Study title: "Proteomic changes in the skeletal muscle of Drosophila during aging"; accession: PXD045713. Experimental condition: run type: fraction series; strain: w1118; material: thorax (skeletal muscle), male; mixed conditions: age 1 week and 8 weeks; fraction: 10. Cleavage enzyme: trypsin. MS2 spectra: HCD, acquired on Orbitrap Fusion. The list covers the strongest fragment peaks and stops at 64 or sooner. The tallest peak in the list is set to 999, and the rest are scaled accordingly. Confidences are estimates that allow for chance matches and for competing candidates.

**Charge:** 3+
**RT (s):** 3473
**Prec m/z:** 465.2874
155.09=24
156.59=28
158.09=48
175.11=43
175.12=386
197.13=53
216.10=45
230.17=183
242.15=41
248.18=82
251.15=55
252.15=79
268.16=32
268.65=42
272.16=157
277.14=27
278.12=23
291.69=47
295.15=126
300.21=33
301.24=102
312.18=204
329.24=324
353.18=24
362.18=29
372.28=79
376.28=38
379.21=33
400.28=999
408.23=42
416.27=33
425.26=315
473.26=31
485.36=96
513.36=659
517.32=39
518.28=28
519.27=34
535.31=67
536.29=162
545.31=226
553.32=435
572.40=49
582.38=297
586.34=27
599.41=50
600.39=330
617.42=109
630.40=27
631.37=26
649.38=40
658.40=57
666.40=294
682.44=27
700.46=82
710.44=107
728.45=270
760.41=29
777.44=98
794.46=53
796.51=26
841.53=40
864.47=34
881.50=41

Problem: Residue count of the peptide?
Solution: 10 residues in total.

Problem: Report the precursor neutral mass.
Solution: 1392.840 Da, calculated as (m/z − 1.00728) × 3.

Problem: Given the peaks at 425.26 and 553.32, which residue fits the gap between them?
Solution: Measured gap 128.06 versus residue mass 128.06: a match to glutamine (Q).

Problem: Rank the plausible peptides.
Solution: (tmt)-VALSQLQLHR
How sure: 99%
Alternative assignments: none in contention

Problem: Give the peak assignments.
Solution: 400.28: b2, 513.36: b3, 553.32: y4, 175.12: y1, 600.39: b4, 329.24: b1, 425.26: y3, 582.38: b4-H2O, 666.40: y5, 728.45: b5, 312.18: y2, 230.17: cleaved tag, 536.29: y4-NH3, 272.16: internal ALS, 295.15: y2-NH3, 710.44: b5-H2O, 301.24: a1, 777.44: y6-NH3, 485.36: a3, 700.46: a5, 372.28: a2, 535.31: y4-H2O, 251.15: internal LH, 794.46: y6, 572.40: a4, 158.09: y1-NH3, 216.10: internal SQ, 408.23: y3-NH3, 268.65: y4-NH3²⁺, 242.15: internal QL, 881.50: y7, 649.38: y5-NH3, 841.53: b6, 864.47: y7-NH3, 379.21: internal QLH, 156.59: y2²⁺

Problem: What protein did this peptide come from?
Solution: Probable cytochrome P450 6u1 (Cyp6u1, Q9V979), residues 245 to 254.

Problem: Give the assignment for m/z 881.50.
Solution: Peak at m/z 881.50, assigned y7: the last 7 residues (SQLQLHR), charge 1+.

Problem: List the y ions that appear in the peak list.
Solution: y1, y2, y3, y4, y5, y6 and y7.